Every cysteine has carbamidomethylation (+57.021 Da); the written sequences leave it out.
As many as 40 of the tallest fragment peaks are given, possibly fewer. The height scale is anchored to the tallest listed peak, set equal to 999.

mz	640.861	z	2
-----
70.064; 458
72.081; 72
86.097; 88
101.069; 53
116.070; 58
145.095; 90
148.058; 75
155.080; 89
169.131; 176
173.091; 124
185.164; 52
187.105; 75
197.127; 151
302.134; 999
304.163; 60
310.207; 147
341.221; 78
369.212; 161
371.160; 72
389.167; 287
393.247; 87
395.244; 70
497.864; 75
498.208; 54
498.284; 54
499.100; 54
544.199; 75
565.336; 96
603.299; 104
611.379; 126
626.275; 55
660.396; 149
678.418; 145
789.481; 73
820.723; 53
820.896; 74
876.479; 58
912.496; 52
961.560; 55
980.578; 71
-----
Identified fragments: {"y3": 302.134, "P immonium": 70.064, "y4": 389.167, "b4": 369.212, "internal-PV": 197.127, "b7-H2O": 660.396, "b7": 678.418, "internal-PVITLS": 611.379, "b2": 173.091, "y6": 603.299, "b6": 565.336, "a2": 145.095, "b2-H2O": 155.080, "L/I immonium": 86.097, "internal-PVPV": 393.247, "y1": 148.058, "y4-H2O": 371.160, "V immonium": 72.081, "b10-H2O": 961.560, "y9": 912.496}
Ranked matches:
* TAPVPVITLSPGE 99%
Modified residues: none
Elemental formula: C58H97N13O19
Theoretical neutral mass: 1279.7024 Da
Intensity explained: 70%
Bonds covered: 7 of 12
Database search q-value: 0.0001
Species: Haloferax mediterranei
Measured neutral mass: 1279.707 Da
Order taken from the database: T1-A2, P3-V4, P5-V6, T8-L9, P11-G12

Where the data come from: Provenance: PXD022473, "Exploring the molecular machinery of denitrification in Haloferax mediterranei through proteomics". The analysed material came from Haloferax mediterranei ATCC 33500. Sample conditions: strain: R-4 (ATCC 33500); material: membrane fraction (detergent micelles); genotype: wild type; treatment: anaerobic with 50 mM nitrate (denitrifying); time: 6 days anaerobic incubation; medium: 20% salt water with 0.5% yeast extract; extract: Triton X-100 solubilised membrane proteins; method: reversed-phase peptide LC, positive ESI QTOF, Auto MS/MS. Cleaved with trypsin. The spectra were recorded with CID fragmentation.